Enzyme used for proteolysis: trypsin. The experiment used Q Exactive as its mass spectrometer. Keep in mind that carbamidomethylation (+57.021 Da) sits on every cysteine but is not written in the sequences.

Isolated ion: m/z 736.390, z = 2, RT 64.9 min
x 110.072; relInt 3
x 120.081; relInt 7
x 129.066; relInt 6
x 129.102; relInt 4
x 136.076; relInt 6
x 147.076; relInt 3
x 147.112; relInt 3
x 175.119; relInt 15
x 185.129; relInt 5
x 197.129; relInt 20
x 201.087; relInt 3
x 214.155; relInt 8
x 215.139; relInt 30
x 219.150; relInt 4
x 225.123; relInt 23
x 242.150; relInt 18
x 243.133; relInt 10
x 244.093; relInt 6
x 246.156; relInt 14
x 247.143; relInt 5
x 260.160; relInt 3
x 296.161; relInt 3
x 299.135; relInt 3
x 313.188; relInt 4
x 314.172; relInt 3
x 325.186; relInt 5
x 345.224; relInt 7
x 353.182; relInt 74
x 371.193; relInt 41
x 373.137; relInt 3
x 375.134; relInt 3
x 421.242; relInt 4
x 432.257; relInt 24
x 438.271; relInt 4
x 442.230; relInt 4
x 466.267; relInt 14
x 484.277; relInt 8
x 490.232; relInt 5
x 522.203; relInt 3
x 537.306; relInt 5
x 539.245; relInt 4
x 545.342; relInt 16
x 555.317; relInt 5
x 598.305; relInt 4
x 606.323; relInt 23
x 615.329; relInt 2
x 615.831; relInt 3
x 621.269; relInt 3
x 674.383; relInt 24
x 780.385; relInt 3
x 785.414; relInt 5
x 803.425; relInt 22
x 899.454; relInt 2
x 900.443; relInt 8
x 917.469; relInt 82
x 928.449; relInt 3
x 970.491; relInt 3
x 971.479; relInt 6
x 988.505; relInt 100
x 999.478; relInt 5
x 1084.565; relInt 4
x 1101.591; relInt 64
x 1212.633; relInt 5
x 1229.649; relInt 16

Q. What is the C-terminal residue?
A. Residue: arginine (R).

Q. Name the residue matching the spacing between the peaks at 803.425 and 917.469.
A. The peaks are 114.044 apart, matching asparagine (N) with residue mass 114.043.

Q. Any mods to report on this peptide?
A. No modifications to list.

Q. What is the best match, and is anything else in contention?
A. {"ELQLANEELSVAR": 0.99}

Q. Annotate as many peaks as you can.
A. y1 175.119, int. LA 185.129, int. LQ-CO 214.155, a2 215.139, b2-H2O 225.123, int. LQ 242.150, b2 243.133, int. NE 244.093, y2 246.156, int. QLA 313.188, y3 345.224, b3-H2O 353.182, b3 371.193, int. NEE 373.137, y4 432.257, b4-H2O 466.267, b4 484.277, b5-H2O 537.306, y5 545.342, b5 555.317, y11-H2O²⁺ 606.323, y11²⁺ 615.329, y11²⁺ 13C 615.831, y6 674.383, b7-H2O 780.385, y7-H2O 785.414, y7 803.425, y8-H2O 899.454, y8-NH3 900.443, y8 917.469, y9-H2O 970.491, y9-NH3 971.479, y9 988.505, y10-NH3 1084.565, y10 1101.591, y11-NH3 1212.633, y11 1229.649

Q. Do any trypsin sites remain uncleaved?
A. The peptide contains none.

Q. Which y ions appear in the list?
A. y1, y2, y3, y4, y5, y6, y7, y8, y9, y10 and y11.

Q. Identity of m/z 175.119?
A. The peak at m/z 175.119 is y1: the last residue (R), charge 1+.